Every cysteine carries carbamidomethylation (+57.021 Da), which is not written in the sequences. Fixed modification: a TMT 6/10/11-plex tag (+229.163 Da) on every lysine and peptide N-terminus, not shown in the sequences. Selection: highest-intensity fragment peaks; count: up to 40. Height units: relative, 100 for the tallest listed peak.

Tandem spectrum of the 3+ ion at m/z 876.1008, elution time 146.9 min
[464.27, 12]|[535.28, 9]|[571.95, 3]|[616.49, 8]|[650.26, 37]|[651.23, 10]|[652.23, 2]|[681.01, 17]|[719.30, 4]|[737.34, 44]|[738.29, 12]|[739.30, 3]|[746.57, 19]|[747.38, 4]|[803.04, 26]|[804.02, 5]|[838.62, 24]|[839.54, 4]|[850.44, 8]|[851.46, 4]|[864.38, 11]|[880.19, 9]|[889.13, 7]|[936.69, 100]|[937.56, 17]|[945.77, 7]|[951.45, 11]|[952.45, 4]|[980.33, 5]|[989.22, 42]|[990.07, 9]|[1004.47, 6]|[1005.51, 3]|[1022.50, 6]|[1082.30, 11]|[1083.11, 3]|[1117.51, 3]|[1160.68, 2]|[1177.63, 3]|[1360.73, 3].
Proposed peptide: LSSVGGETSLAEMIATLSDACER - strong, 90%
Mods: only the fixed ones; Precursor error: -0.9 ppm; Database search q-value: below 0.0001; Measured neutral mass: 2625.281 Da
Peak annotations: 464.27 is y3+, 535.28 is y4+, 616.49 is b4+ or b11++, 650.26 is y5+, 651.23 is y5+ M+1, 681.01 is b12++, 719.30 is y6-H2O+, 737.34 is y6+, 738.29 is y6+ M+1, 746.57 is b13++, 803.04 is b14++, 838.62 is b15++, 850.44 is y7+, 851.46 is y7+ M+1, 880.19 is b16-H2O++, 889.13 is b16++, 936.69 is b17-H2O++, 945.77 is b17++, 951.45 is y8+, 952.45 is y8+ M+1, 989.22 is b18++, 1004.47 is y9-H2O+, 1022.50 is y9+, 1082.30 is b20++, 1117.51 is y10-H2O+, 1160.68 is b10+, 1360.73 is b12+

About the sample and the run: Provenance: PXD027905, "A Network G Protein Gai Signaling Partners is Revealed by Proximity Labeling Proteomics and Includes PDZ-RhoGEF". Material from Homo sapiens was analysed. Peptides were generated by digestion with trypsin. Fragmentation: CID; instrument: Orbitrap Fusion. The fragment scans are low resolution (about ±0.5 m/z).